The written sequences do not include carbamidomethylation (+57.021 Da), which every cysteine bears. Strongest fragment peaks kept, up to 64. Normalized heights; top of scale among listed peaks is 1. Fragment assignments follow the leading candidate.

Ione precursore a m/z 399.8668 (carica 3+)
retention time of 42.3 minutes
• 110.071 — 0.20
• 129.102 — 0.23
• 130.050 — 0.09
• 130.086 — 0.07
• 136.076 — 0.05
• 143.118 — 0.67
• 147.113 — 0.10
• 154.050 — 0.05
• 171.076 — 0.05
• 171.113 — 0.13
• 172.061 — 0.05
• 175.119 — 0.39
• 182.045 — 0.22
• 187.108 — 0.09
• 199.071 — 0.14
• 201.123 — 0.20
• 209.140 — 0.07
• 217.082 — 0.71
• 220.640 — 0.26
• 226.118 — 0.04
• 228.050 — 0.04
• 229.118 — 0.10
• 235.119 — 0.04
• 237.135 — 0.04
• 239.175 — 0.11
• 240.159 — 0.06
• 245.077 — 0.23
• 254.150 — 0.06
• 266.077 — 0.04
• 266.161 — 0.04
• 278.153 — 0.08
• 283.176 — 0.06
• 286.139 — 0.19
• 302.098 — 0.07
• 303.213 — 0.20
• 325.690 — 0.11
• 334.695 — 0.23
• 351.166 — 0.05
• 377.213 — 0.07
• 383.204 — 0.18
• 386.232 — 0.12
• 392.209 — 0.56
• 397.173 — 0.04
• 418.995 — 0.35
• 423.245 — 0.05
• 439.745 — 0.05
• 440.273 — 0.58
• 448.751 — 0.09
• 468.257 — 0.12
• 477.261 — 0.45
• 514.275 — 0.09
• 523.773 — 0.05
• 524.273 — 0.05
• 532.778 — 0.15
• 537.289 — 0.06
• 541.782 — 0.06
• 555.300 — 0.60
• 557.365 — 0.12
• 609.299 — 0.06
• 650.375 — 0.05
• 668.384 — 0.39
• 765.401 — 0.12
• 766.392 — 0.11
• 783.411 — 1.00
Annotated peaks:
mz,ion
175.119,y1 +R
303.213,y2 +K
440.273,y3 +H
220.640,y3++
555.300,y4 +D
278.153,y4++
668.384,y5 +L
334.695,y5++
783.411,y6 +D
392.209,y6++
448.751,y7++ +I
477.261,y8++ +G
541.782,y9++ +E
245.077,b2 +N[+0.9840]E
302.098,b3 +G
423.245,y3-NH3
537.289,y4-H2O
650.375,y5-H2O
325.690,y5-H2O++
765.401,y6-H2O
383.204,y6-H2O++
439.745,y7-H2O++
468.257,y8-H2O++
532.778,y9-H2O++
228.050,b2-NH3
397.173,b4-H2O
217.082,a2
143.118,GI-CO internal
171.113,GI internal
201.123,ID-CO internal
229.118,ID internal
266.161,HK internal
286.139,GID internal
110.071,imm(H)
Candidate: N[+0.9840]EGIDLDHKR
Match probability: 0.99
Molecular formula: C49H80N16O19
Monoisotopic mass: 1196.5786 Da
Intensity explained: 76%
Backbone bonds with an ion: 9 of 9
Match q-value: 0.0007
Protein: Structural maintenance of chromosomes protein 4 (SMC4, Q12267)
Observed mass: 1196.579 Da

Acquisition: Source species: Saccharomyces cerevisiae. Digestion: trypsin. The mass spectrometer was Orbitrap Fusion Lumos.